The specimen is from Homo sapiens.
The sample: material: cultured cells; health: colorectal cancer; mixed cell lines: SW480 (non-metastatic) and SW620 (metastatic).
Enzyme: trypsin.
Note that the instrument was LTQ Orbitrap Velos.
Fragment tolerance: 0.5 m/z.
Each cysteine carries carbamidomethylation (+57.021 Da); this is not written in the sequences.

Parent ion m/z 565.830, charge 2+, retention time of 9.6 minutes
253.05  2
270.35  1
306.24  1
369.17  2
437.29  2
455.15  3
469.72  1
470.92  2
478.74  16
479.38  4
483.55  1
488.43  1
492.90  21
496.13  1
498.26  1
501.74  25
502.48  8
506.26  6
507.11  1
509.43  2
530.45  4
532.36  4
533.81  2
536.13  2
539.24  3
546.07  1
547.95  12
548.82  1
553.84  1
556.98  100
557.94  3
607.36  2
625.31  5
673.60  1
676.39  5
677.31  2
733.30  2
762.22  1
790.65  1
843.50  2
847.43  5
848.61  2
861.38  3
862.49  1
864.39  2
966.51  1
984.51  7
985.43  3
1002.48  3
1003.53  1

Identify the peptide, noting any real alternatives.
IRVHGIGGGHK
ID confidence: 0.99
Lower-ranked matches: none found

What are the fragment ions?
[(455.15, "y(5)"), (625.31, "y(7)"), (861.38, "y(9)"), (509.43, "y(10)^2"), (506.26, "b(4)"), (676.39, "b(6)"), (733.30, "b(7)"), (847.43, "b(9)"), (984.51, "b(10)"), (492.90, "b(10)^2"), (607.36, "y(7)-H2O"), (843.50, "y(9)-H2O"), (556.98, "parent-H2O^2"), (507.11, "b(4) iso1"), (677.31, "b(6) iso1"), (848.61, "b(9) iso1"), (862.49, "y(9) iso1"), (985.43, "b(10) iso1")]

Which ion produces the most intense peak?
You are looking at parent-H2O^2 at m/z 556.98, which corresponds to the whole peptide after loss of water.

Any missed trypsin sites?
The chain stayed uncut after R2, which makes 1.